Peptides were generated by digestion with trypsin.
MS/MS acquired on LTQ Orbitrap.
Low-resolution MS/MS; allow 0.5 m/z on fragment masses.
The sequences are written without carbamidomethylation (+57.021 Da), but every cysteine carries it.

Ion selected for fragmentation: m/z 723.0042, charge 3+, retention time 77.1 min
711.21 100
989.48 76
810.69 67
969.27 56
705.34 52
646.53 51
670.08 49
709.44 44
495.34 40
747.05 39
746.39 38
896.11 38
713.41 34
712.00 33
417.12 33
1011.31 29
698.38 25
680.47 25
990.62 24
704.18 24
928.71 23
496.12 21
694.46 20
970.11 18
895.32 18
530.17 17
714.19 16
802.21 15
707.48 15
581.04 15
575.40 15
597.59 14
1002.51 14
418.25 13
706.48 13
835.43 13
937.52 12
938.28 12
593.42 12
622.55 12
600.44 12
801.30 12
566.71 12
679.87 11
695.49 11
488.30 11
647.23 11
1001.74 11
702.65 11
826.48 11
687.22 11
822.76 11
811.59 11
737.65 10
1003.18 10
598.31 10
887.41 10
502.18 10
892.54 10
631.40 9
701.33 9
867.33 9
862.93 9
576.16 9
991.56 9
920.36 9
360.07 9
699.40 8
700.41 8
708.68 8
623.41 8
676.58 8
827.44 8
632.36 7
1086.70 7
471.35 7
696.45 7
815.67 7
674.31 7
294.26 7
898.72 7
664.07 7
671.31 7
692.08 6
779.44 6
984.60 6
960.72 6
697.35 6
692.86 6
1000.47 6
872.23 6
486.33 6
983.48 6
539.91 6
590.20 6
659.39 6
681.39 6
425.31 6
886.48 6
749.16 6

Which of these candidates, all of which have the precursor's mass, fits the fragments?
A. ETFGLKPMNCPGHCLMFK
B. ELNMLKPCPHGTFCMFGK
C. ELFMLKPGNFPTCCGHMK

The answer is A. b and y ions matched in the spectrum: 22 for A, 4 for B and 4 for C.

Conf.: 99%
Peak annotations:
y8 989.48
y13^2 810.69
y16^2 969.27
y16^3 646.53
y8^2 495.34
y12^2 746.39
b4-H2O 417.12
y5 698.38
y8 M+1 990.62
b5-H2O 530.17
y9^2 575.40
y6 835.43
b16^2 937.52
y7 892.54
b3-H2O 360.07
y5 M+1 699.40
y2 294.26
b9-H2O 1000.47
b6-NH3 659.39
y3 425.31